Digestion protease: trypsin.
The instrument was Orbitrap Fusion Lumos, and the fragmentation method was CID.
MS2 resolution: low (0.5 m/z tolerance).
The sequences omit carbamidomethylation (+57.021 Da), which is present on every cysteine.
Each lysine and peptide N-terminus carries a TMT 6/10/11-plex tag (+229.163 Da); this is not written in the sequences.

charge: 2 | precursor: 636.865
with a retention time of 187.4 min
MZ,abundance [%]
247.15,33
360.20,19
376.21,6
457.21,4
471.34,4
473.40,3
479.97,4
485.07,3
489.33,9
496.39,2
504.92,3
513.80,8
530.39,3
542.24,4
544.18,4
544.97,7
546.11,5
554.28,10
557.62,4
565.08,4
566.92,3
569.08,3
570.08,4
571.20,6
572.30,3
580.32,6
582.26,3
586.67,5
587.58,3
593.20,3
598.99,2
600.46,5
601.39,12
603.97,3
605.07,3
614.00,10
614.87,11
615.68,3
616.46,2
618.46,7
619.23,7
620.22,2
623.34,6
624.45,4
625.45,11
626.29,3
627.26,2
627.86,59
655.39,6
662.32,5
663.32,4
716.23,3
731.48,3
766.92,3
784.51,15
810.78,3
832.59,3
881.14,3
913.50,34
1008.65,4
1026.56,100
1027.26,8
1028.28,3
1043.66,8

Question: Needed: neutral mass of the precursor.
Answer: 1271.715 Da [(m/z − 1.00728) × 2].

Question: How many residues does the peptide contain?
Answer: 9 residues.

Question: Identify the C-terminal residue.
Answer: L/I = leucine or isoleucine.

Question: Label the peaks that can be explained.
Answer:
247.15  y2
376.21  y3
489.33  y4
731.48  y6
655.39  b4
784.51  b5
1026.56  b7
913.50  y8-NH3
1008.65  b7-H2O
627.86  p-H2O^2+

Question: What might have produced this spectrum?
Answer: IQAIELEDL - very strong, 98%

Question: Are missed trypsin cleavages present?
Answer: No.